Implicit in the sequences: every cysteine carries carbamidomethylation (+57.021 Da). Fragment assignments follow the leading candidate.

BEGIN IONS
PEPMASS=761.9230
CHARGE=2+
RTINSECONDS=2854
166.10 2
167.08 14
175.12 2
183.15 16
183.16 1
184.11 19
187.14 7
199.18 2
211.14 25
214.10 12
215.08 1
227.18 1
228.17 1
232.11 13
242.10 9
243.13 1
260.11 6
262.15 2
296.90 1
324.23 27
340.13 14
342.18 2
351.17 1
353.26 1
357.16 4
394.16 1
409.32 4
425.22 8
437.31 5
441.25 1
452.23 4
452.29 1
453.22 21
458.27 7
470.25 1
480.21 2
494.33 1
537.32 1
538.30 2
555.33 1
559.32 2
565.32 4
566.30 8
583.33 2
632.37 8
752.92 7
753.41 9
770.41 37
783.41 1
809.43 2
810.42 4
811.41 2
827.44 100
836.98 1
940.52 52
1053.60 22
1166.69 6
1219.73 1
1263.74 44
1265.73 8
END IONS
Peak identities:
y1+ 175.12
y2+ 262.15
y4+ 458.27
y5+ 559.32
y7+ 770.41
y8+ 827.44
y9+ 940.52
y10+ 1053.60
y11+ 1166.69
y12+ 1263.74
y12++ 632.37
b2+ 260.11
b3+ 357.16
b4+ 470.25
b5+ 583.33
y4-NH3+ 441.25
y8-H2O+ 809.43
y8-NH3+ 810.42
b2-H2O+ 242.10
b3-NH3+ 340.13
b4-H2O+ 452.23
b4-NH3+ 453.22
b5-H2O+ 565.32
b5-NH3+ 566.30
a2+ 232.11
a5+ 555.33
p-H2O++ 752.92
p-NH3++ 753.41
int(PL-CO) 183.15
int(LL-CO) 199.18
int(PL) 211.14
int(LL) 227.18
int(PLL) 324.23
int(MPL) 342.18
int(PLLL) 437.31
int(PLLLG) 494.33
Likeliest peptide: QMPLLLGPNTPVSR
Posterior probability: 0.99
Molecular formula: C67H115N19O19S | Error: -1.5 ppm | Bonds covered: 10 of 13 | Source protein: Protein CIMAP1C (CIMAP1C, Q8IXM7) | Species: Homo sapiens | Observed mass: 1521.831 Da | Order taken from the database: Q1-M2, P8-N9, P11-V12

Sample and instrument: Organism(s): Homo sapiens. Fragmentation by HCD.